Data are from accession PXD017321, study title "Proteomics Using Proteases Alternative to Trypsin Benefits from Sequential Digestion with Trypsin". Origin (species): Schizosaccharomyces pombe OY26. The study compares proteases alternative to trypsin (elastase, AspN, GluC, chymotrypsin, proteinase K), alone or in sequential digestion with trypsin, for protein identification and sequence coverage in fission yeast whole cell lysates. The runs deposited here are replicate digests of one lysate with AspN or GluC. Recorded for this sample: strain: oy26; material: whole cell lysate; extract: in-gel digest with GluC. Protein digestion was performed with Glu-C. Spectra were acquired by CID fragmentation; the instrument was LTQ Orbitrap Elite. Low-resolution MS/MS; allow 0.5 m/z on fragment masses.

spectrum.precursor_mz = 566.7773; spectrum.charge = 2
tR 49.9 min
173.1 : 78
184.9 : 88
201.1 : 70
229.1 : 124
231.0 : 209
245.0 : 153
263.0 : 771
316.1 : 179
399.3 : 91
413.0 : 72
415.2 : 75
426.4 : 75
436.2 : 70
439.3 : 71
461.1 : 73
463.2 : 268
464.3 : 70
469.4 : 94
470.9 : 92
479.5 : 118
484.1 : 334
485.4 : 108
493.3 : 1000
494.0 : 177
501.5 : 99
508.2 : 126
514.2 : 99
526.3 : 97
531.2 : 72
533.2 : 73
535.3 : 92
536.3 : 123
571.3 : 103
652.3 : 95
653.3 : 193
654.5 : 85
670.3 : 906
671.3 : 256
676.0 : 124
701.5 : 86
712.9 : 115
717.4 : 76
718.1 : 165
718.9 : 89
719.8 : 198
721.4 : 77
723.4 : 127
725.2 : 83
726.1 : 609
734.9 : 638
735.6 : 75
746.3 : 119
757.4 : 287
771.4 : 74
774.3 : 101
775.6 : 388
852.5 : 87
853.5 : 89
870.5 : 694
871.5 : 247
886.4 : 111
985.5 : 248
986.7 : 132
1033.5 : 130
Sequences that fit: {"VGKNGDVSLDE": 0.99}
Modified residues: none
Error: -0.6 ppm
Share of listed intensity explained: 47%
Source protein: Glutamate synthase [NADH] (glt1, Q9C102)
Residues: 1828-1838
Precursor neutral mass: 1131.540 Da
Residues whose order the peaks leave open: G2-N4, G5-D6
Peaks accounted for:
263.0	y2
399.3	b4
439.3	b5-NH3
463.2	y4
464.3	y4 13C
493.3	b10²⁺
571.3	b6
652.3	b7-H2O
653.3	b7-NH3
654.5	b7-NH3 13C
670.3	b7
671.3	b7 13C
757.4	b8
852.5	b9-H2O
853.5	b9-NH3
870.5	b9
871.5	b9 13C
985.5	b10
1033.5	y10